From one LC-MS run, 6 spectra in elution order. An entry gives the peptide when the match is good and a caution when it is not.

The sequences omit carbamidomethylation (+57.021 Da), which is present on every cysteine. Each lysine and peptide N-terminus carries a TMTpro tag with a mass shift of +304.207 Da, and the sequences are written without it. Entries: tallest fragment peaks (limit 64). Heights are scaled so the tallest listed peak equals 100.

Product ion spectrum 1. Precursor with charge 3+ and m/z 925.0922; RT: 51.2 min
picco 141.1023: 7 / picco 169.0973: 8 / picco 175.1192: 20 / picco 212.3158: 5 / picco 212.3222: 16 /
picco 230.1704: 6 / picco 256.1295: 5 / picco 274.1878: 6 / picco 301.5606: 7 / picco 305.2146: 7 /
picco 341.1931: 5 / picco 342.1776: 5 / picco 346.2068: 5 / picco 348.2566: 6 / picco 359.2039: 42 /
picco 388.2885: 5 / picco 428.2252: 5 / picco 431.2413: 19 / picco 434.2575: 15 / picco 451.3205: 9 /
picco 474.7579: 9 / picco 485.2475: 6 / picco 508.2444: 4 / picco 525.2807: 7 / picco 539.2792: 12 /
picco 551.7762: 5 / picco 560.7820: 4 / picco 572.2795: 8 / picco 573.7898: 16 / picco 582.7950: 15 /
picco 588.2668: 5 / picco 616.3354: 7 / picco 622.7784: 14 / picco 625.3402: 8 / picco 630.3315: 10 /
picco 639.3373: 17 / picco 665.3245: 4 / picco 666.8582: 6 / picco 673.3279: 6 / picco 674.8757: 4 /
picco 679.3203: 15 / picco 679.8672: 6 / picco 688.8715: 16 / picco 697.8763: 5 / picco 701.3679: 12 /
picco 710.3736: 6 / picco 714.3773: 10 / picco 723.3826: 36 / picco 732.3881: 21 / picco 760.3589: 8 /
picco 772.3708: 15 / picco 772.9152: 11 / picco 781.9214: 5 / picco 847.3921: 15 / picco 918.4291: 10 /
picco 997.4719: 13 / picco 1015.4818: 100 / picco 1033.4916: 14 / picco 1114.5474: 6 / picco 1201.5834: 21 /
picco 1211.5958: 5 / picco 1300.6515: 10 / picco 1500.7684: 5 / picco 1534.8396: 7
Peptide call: ETRTS(+79.97)SESIVSVPASSTSGS(+79.97)PSR (likely, 65%); or ETRT(+79.97)SSESIVSVPASSTSGS(+79.97)PSR (unlikely, 25%)
Marked peaks, assuming the first:
1015.4818 → y11-H3PO4
359.2039 → y3
1201.5834 → y13-H3PO4
732.3881 → b11-H3PO4++
175.1192 → y1
431.2413 → b5-H3PO4++
639.3373 → b9-H3PO4++
688.8715 → b10-H3PO4++
847.3921 → y9-H3PO4
582.7950 → b8-H3PO4++
434.2575 → b1
772.3708 → b11-H2O++
679.3203 → b9-H2O++
622.7784 → b8-H2O++
539.2792 → b7-H3PO4++
1300.6515 → y14-H3PO4
918.4291 → y10-H3PO4
474.7579 → b6-H3PO4++
572.2795 → y6-H3PO4
760.3589 → y8-H3PO4
169.0973 → int. PA
141.1023 → int. PA-CO
305.2146 → tag ion
1114.5474 → y12-H3PO4
673.3279 → y7-H3PO4
485.2475 → y5-H3PO4
781.9214 → b12-H3PO4++
256.1295 → int. PAS
588.2668 → b7++
428.2252 → y4-H3PO4
342.1776 → y3-NH3
341.1931 → y3-H2O
1500.7684 → y16-H3PO4
346.2068 → b3++
508.2444 → y11-H3PO4++

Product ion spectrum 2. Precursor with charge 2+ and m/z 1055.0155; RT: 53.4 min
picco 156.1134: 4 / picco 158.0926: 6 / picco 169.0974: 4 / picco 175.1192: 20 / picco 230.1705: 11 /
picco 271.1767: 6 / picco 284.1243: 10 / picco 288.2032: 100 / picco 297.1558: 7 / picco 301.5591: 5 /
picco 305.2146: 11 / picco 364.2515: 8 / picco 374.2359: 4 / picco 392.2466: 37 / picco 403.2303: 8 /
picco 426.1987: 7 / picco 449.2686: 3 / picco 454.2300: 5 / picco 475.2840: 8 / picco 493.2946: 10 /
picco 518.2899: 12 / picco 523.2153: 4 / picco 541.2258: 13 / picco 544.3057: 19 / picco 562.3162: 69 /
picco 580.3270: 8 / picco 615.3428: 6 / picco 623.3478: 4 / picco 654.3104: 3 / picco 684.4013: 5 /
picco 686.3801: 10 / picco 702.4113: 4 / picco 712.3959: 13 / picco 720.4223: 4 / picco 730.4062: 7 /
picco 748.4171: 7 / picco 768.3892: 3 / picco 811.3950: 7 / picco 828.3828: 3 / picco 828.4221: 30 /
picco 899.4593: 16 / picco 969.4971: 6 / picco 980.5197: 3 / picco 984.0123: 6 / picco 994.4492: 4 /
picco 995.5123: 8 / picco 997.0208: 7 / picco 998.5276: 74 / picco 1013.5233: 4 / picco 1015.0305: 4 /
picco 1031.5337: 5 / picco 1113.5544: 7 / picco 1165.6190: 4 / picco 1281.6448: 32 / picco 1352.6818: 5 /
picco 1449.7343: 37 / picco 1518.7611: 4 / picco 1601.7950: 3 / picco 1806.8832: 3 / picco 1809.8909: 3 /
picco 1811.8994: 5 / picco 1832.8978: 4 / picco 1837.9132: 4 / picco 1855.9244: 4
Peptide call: STS(+79.97)PAPADVAPAQEDLR (confident, 99%)
Marked peaks:
288.2032 → y2
998.5276 → y9
562.3162 → b3-H3PO4
1449.7343 → y14
392.2466 → b1
1281.6448 → y12
828.4221 → y7
175.1192 → y1
899.4593 → y8
541.2258 → int. PAQED
305.2146 → tag ion
493.2946 → b2
284.1243 → int. PAD
403.2303 → y3
364.2515 → a1
475.2840 → b2-H2O
297.1558 → int. PAQ
730.4062 → b5-H3PO4
426.1987 → int. PAQE
811.3950 → y7-NH3
1113.5544 → y10
271.1767 → y2-NH3
158.0926 → y1-NH3
454.2300 → int. PADVA
1352.6818 → y13
1013.5233 → b8-H3PO4
1518.7611 → y15-H3PO4
169.0974 → int. PA
980.5197 → y9-H2O
828.3828 → b5
654.3104 → int. PAQEDL

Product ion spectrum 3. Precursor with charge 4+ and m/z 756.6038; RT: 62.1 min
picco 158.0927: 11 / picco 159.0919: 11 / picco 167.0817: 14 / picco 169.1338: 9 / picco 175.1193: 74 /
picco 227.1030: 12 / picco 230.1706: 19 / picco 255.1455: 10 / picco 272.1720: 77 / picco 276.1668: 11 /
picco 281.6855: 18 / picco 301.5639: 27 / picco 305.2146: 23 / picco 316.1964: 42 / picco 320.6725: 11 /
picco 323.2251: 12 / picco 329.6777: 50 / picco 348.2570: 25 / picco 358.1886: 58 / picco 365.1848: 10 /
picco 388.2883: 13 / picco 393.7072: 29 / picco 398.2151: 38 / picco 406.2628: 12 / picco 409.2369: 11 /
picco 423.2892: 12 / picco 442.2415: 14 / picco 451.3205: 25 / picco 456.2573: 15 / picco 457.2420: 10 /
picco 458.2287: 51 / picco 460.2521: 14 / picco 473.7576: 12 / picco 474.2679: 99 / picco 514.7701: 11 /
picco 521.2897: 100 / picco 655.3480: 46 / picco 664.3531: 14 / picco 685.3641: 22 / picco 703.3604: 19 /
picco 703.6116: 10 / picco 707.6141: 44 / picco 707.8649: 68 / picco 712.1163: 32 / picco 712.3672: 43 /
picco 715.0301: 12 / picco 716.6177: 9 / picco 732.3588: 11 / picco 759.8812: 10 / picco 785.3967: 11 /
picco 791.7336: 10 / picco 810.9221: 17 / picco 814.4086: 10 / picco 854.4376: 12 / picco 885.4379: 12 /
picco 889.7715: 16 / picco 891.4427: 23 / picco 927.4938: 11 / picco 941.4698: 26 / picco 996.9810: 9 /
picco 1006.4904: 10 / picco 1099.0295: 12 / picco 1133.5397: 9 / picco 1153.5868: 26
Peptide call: TRS(+79.97)WESSSPVDRPELEAAS(+79.97)PTTR (confident, 99%)
Marked peaks:
474.2679 → y4
175.1193 → y1
458.2287 → b4++
655.3480 → y12-H3PO4++
316.1964 → b3-H3PO4++
1153.5868 → y11-H3PO4
941.4698 → y18-H3PO4++
305.2146 → tag ion
685.3641 → y7-H3PO4
281.6855 → b2++
810.9221 → y15-H3PO4++
456.2573 → y4-H2O
1099.0295 → y20-H3PO4++
406.2628 → b1
854.4376 → y16-H3PO4++
473.7576 → b5-H3PO4++
927.4938 → y9-H3PO4
276.1668 → y2
409.2369 → b4-H3PO4++
159.0919 → W immonium
158.0927 → y1-NH3
457.2420 → y4-NH3
814.4086 → y8-H3PO4
759.8812 → b11-H3PO4++
365.1848 → b3++

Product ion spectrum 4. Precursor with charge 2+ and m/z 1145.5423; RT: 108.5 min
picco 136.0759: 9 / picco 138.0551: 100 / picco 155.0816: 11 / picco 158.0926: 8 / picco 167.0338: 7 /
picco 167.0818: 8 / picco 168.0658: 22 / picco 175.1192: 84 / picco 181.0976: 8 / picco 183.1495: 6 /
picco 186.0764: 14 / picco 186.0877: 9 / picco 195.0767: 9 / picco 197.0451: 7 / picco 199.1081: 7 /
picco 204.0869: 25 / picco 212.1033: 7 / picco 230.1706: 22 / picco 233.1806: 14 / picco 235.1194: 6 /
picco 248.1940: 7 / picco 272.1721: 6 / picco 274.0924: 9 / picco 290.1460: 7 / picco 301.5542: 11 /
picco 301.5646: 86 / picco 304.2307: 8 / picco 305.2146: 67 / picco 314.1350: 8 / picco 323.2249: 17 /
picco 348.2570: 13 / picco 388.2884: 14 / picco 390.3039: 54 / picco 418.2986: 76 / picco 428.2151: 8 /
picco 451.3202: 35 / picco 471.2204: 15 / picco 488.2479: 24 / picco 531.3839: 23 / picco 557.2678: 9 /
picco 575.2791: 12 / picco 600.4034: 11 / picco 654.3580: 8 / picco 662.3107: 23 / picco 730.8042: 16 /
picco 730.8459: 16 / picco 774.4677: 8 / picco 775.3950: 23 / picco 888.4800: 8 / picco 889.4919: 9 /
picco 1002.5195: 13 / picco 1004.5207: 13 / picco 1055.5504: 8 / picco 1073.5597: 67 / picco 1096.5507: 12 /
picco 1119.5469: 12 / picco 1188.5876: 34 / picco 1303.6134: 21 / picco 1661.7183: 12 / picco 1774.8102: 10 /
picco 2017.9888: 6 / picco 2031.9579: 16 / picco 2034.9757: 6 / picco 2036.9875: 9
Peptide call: LLS(+79.97)SSDDDANILSSPTDR (possible, 50%); or LLSSS(+79.97)DDDANILSSPTDR (unlikely, 25%); or LLSS(+79.97)SDDDANILSSPTDR (unlikely, 20%)
Marked peaks, assuming the first:
175.1192 → y1
418.2986 → b1
1073.5597 → y10
305.2146 → tag ion
390.3039 → a1
1188.5876 → y11
488.2479 → y4
775.3950 → y7
531.3839 → b2
662.3107 → y6
1303.6134 → y12
471.2204 → y4-NH3
1002.5195 → y9
1004.5207 → b7-H3PO4
1119.5469 → b8-H3PO4
1096.5507 → parent-H3PO4++
575.2791 → y5
1661.7183 → y16-H3PO4
600.4034 → b3-H3PO4
1774.8102 → y17-H3PO4
557.2678 → y5-H2O
186.0877 → int. AN
889.4919 → b6-H3PO4
314.1350 → int. PTD
888.4800 → y8
1055.5504 → y10-H2O
158.0926 → y1-NH3
774.4677 → b5-H3PO4
181.0976 → int. PT-H2O
199.1081 → int. PT
290.1460 → y2
2017.9888 → b17-H3PO4

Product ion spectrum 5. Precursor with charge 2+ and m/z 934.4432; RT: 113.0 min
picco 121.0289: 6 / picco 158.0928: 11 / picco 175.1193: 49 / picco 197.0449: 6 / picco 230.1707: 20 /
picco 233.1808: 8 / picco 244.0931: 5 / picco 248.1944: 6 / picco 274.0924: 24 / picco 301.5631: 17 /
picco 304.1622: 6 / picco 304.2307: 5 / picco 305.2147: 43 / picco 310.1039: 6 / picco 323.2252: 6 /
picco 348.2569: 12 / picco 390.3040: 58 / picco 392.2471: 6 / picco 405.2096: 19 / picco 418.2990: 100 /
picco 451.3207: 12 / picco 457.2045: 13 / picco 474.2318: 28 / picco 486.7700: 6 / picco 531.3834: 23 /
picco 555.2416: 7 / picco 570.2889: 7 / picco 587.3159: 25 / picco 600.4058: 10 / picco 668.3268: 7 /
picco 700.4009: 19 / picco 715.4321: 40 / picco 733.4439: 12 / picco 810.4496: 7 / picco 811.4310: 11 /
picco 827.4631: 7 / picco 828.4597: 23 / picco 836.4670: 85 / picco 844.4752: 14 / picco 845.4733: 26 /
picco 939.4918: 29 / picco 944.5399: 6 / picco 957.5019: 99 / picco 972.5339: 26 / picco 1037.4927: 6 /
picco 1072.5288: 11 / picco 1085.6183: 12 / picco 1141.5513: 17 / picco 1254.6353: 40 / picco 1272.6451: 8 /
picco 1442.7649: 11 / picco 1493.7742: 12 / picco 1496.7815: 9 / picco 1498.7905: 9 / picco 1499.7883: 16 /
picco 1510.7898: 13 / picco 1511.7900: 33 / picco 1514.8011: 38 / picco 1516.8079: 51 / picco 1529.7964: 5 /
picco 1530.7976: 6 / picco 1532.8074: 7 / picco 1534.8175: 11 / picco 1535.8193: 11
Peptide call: ILS(+79.97)DEQLLS(+79.97)TER (probable, 95%)
Marked peaks:
418.2990 → b1
957.5019 → y8-H3PO4
390.3040 → a1
175.1193 → y1
305.2147 → tag ion
715.4321 → b4-H3PO4
474.2318 → y4-H3PO4
972.5339 → b6-H3PO4
587.3159 → y5-H3PO4
531.3834 → b2
828.4597 → y7-H3PO4
405.2096 → y3
700.4009 → y6-H3PO4
844.4752 → b5-H3PO4
1085.6183 → b7-H3PO4
158.0928 → y1-NH3
1072.5288 → y9-H3PO4
600.4058 → b3-H3PO4
304.1622 → y2

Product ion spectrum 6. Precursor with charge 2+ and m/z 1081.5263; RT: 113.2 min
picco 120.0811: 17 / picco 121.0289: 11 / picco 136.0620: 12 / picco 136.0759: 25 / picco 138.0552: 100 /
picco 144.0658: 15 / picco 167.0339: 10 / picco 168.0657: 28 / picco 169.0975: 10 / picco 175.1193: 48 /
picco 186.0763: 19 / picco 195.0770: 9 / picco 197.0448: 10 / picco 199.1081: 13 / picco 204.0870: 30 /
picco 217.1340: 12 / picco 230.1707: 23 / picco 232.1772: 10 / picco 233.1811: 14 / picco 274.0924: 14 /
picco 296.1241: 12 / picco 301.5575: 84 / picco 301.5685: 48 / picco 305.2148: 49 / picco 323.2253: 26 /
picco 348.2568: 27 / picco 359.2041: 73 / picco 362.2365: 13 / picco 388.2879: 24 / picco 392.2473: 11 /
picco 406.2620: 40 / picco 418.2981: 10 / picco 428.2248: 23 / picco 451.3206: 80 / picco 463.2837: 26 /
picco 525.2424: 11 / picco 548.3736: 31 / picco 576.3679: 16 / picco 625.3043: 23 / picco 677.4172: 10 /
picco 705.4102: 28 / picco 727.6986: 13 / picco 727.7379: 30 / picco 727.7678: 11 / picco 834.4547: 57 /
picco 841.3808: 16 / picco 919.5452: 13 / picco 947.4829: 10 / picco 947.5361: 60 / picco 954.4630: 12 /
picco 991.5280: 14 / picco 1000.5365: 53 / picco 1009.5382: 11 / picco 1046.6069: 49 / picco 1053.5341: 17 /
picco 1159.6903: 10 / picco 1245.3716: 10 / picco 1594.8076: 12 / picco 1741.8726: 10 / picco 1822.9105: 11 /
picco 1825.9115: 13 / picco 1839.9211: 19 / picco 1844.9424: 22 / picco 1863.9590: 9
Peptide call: TGLEELVLSEM(+15.99)NS(+79.97)PSR (probable, 95%)
Marked peaks:
359.2041 → y3
947.5361 → b6
834.4547 → b5
1046.6069 → b7
305.2148 → tag ion
175.1193 → y1
406.2620 → b1
548.3736 → a3
705.4102 → b4
463.2837 → b2
428.2248 → y4-H3PO4
841.3808 → y14-H2O++
576.3679 → b3
919.5452 → a6
1159.6903 → b8
677.4172 → a4

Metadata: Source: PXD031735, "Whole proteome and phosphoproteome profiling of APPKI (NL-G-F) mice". Sample origin: Mus musculus. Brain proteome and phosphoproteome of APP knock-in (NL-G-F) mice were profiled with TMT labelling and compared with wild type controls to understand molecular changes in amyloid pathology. Recorded for this sample: material: brain. Peptides were generated by digestion with trypsin. Peptides were fragmented with HCD and the spectra were recorded on Q Exactive HF.